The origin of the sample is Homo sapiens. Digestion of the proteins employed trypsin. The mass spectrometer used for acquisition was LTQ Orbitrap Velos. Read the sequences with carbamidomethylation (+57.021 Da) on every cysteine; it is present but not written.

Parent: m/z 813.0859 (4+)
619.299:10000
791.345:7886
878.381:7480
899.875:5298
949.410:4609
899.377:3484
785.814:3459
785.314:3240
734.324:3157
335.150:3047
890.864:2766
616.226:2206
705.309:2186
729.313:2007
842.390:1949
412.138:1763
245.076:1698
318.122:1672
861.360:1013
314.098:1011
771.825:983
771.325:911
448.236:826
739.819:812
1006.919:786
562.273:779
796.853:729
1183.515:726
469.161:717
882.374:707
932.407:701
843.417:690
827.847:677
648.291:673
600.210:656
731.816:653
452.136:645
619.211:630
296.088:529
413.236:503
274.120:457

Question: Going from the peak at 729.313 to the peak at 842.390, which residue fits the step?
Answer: That is a gap of 113.077, so it matches leucine or isoleucine (L/I) (residue mass 113.084).

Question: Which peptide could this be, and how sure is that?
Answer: CNHGFILSHNNDCIDVDECASGN[Deamidated]GNLCR, 0.99

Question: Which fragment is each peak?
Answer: y2 335.150, y3 448.236, y4 562.273, y5 619.299, y6 734.324, y7 791.345, y8 878.381, y9 949.410, b3 412.138, b4 469.161, b5 616.226, b6 729.313, b7 842.390, b12^2 705.309, b13^2 785.314, b15^2 899.377, y2-17 318.122, y8-17 861.360, b4-17 452.136, b15-17^2 890.864, internal DE 245.076, internal CI 274.120, b13^2 13C 785.814, b15^2 13C 899.875

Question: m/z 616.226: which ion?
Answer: m/z 616.226 is due to b5, that is, the first 5 residues (CNHGF), charge 1+.

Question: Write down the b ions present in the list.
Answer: b3, b4, b5, b6, b7, b12, b13 and b15.

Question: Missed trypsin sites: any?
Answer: Missed sites: 0.